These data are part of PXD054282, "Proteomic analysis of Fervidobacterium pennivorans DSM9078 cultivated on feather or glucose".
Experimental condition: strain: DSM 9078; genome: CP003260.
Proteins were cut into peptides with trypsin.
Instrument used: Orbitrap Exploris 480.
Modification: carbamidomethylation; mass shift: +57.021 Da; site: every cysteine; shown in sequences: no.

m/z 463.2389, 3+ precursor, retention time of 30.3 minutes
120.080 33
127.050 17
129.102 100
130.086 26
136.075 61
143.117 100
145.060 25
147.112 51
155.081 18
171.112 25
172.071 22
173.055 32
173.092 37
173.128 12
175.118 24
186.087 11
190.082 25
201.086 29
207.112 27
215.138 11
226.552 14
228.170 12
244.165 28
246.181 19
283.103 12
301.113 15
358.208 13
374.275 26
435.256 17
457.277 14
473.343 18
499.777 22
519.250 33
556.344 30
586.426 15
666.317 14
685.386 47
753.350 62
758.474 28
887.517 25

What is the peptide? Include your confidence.
DGQAEEGDLVKVK 99%

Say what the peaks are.
y1-H2O 129.102, y1-NH3 130.086, a2 145.060, y1 147.112, b2 173.055, y2-H2O 228.170, y2 246.181, b3-H2O 283.103, b3 301.113, y3 374.275, y8-H2O++ 435.256, y4 473.343, y9-H2O++ 499.777, y5 586.426, y7 758.474, y8 887.517

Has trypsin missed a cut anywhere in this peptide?
No cut occurred after K11, so the count is 1.